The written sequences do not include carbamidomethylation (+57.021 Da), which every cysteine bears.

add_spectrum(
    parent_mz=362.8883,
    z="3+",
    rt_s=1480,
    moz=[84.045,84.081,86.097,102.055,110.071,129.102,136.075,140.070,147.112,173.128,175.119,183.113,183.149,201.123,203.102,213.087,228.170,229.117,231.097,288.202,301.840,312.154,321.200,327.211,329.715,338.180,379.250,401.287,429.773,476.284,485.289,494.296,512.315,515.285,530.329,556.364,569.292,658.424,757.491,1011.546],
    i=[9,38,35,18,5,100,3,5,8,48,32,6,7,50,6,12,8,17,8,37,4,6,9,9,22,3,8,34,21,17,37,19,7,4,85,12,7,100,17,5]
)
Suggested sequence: VETVKEILR (0.99)
PTMs: none | Elemental formula: C48H87N13O15 | Intensity explained: 72% | Cleavages seen: 8 of 8 | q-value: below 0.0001 | From protein: DNA mismatch repair protein HSM3 N-terminal domain-containing protein (SMACR_09050, A0A8S8ZKG2) | Neutral mass: 1085.643 Da | Residues whose order the peaks leave open: none
Annotated peaks:
175.119	y1
288.202	y2
401.287	y3
530.329	y4
658.424	y5
329.715	y5^2+
757.491	y6
379.250	y6^2+
429.773	y7^2+
494.296	y8^2+
229.117	b2
512.315	y4-H2O
321.200	y5-NH3^2+
485.289	y8-H2O^2+
312.154	b3-H2O
201.123	a2
203.102	int ET-CO
213.087	int ET-H2O
228.170	int VK
231.097	int ET
84.045	immonium E-H2O
84.081	immonium K-NH3
86.097	immonium L/I
102.055	immonium E

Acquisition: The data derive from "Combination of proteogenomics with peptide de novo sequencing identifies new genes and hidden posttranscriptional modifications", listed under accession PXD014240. organism=Sordaria macrospora. Recorded for this sample: strain: R19027 (wild type); genotype: wild type; genome: PRJNA391581; material: mycelium; time: 7 days; medium: BMM liquid medium; method: trypsin digestion, pH 8. Protease: trypsin.